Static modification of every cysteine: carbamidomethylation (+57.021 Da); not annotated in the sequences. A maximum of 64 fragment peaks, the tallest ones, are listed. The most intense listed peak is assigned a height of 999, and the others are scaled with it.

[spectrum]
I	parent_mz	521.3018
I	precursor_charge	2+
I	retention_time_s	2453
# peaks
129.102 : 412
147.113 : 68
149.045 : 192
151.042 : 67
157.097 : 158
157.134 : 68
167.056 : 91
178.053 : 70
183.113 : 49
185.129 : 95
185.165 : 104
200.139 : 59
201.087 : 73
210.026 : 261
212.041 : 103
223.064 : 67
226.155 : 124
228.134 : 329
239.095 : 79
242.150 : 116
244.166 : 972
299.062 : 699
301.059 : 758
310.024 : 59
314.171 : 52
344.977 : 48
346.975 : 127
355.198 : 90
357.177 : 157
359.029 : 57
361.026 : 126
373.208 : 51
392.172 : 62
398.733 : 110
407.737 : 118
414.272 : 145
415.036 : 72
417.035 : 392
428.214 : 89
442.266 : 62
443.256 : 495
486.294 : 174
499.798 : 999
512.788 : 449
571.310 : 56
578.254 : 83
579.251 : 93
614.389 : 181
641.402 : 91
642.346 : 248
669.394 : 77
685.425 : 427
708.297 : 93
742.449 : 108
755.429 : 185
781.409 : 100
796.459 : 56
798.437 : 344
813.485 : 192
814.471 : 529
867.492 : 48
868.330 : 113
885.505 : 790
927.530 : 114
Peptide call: [+43.0058]-IAEAKIEPK
Posterior probability: 85%
Close rivals: n/a
Modifications: carbamylation on the N-terminus | Formula: C46H80N12O15 | Monoisotopic mass: 1040.5866 Da | Error: +2.3 ppm | Intensity explained: 52% | Bond coverage: 8 of 8 | Source protein: Small ribosomal subunit protein bS18 (rpsR, Q3ZY14) | Protein positions: 110-118 | Species: Dehalococcoides mccartyi
Fragment matches: 129.102 a1, 147.113 y1, 157.097 b1, 200.139 a2, 201.087 AE internal, 226.155 y2-H2O, 228.134 b2, 244.166 y2, 355.198 y3-H2O, 357.177 b3, 373.208 y3, 398.733 y7-H2O^2+, 407.737 y7^2+, 428.214 b4, 442.266 EAKI internal, 443.256 y8^2+, 486.294 y4, 512.788 precursor-NH3^2+, 614.389 y5, 641.402 a6, 669.394 b6, 685.425 y6, 781.409 b7-NH3, 796.459 y7-H2O, 798.437 b7, 814.471 y7, 867.492 y8-H2O, 885.505 y8

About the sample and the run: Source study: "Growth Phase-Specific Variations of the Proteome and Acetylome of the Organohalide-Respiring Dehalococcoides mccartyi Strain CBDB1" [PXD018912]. Taxonomy: Dehalococcoides mccartyi CBDB1. The study examines how the proteome and the lysine acetylome of the organohalide-respiring bacterium Dehalococcoides mccartyi strain CBDB1 change across growth phases when it grows on 1,2,3-trichlorobenzene. Triplicate cultures were harvested in exponential and stationary phase. A second experiment also covered the inoculum and a control culture without electron acceptor, alongside transcript quantification of reductive dehalogenase genes. The sample: strain: CBDB1; material: cells; medium: carbonate-buffered synthetic medium with acetate, hydrogen and 1,2,3-trichlorobenzene. The digest was prepared with trypsin.